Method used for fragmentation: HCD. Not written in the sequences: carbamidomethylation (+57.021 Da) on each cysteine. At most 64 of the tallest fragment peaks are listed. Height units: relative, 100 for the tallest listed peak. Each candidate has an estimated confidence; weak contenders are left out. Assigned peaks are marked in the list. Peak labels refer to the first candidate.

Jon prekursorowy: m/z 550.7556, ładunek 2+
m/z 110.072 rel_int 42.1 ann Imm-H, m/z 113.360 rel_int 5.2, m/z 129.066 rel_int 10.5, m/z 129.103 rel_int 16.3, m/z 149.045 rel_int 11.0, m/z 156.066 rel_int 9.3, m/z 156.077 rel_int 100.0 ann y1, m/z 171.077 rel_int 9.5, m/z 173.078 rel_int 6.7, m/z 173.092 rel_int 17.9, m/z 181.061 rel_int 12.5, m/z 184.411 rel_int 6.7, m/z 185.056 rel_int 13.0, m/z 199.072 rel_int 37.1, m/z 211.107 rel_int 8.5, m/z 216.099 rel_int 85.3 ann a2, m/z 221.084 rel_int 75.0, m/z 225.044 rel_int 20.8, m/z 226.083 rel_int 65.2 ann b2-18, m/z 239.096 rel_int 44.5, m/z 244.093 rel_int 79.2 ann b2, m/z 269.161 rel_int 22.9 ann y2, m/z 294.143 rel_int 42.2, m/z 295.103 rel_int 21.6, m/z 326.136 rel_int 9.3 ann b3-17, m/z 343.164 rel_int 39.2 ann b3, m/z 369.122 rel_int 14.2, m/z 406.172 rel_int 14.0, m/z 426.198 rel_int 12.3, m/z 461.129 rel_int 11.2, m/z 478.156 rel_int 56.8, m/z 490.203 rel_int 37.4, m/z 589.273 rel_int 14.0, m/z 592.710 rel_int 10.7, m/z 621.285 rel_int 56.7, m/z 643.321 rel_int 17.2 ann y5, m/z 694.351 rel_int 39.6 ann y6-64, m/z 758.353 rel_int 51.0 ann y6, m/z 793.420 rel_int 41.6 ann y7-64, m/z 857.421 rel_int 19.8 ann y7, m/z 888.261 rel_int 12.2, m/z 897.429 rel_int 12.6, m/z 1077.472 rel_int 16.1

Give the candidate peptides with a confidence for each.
{"NEVDM[Oxidation]QVLH": "99%"}

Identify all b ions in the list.
b2 and b3.